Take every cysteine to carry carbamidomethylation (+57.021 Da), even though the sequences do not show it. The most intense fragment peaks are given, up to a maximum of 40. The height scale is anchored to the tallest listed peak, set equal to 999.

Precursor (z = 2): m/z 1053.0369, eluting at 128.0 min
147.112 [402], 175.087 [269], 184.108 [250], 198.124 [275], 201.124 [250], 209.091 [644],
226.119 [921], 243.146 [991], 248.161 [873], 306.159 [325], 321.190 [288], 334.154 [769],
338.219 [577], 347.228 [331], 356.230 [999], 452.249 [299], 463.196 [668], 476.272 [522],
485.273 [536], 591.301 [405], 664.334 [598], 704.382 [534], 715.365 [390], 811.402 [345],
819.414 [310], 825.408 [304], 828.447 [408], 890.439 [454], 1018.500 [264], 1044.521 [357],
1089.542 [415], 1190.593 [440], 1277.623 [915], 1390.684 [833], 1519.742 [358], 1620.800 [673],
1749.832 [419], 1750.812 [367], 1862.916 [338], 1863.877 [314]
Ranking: {"NKLETELSTAQADLDEVTK": 0.99}
Error: +2.7 ppm | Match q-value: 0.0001 | Protein: Paramyosin (unc-15, P10567) | Position in protein: 656-674
Fragment ions: y(1) +K 147.112; y(2) +T 248.161; y(3) +V 347.228; y(4) +E 476.272; y(5) +D 591.301; y(6) +L 704.382; y(7) +D 819.414; y(8) +A 890.439; y(9) +Q 1018.500; y(10) +A 1089.542; y(11) +T 1190.593; y(12) +S 1277.623; y(14) +EL 1519.742; y(15) +T 1620.800; y(16) +E 1749.832; y(17) +L 1862.916; b(2) +NK 243.146; b(3) +L 356.230; b(4) +E 485.273; b(6) +TE 715.365; b(7) +L 828.447; b(2)-NH3 226.119; b(3)-H2O 338.219; prec-NH3^2 1044.521; int LS 201.124

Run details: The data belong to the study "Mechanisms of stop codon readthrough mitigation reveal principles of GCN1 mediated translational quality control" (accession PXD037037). The study covers Caenorhabditis elegans and Homo sapiens. Proteins were cut into peptides with trypsin. Fragment spectra were generated by HCD and measured on Q Exactive HF.